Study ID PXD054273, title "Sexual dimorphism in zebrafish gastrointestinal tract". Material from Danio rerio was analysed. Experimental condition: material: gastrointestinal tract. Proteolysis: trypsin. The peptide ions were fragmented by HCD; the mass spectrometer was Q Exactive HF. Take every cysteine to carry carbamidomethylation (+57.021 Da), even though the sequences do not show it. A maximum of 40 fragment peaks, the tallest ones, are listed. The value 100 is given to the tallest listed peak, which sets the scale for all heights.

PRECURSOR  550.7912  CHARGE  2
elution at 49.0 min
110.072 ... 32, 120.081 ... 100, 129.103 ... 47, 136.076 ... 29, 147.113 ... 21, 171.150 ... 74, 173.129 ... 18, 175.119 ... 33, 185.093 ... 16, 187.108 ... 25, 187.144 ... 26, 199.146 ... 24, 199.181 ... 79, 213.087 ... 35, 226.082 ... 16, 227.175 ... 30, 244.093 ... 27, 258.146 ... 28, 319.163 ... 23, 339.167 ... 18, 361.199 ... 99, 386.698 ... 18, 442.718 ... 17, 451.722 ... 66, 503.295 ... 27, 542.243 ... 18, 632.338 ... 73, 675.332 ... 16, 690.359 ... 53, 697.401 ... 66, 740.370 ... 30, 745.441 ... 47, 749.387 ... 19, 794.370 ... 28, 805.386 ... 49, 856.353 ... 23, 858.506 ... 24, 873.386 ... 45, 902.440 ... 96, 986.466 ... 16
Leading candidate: VVPDTLDWR [firm]
PTMs: none
Molecular formula: C50H77N13O15
Theoretical neutral mass: 1099.5662 Da
Intensity explained: 35%
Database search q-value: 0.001
From protein: Cathepsin S, ortholog 2, tandem duplicate 2 isoform X1 (ctss2.2, A0A8M3ATF0)
Species: Danio rerio
Termini: one end was not made by the enzyme
Residues the ladder does not order: T5-D7
What each peak is:
175.12  y1
361.20  y2
690.36  y5
805.39  y6
902.44  y7
451.72  y7++
199.15  b2
442.72  y7-H2O++
171.15  a2
542.24  internal PDTLD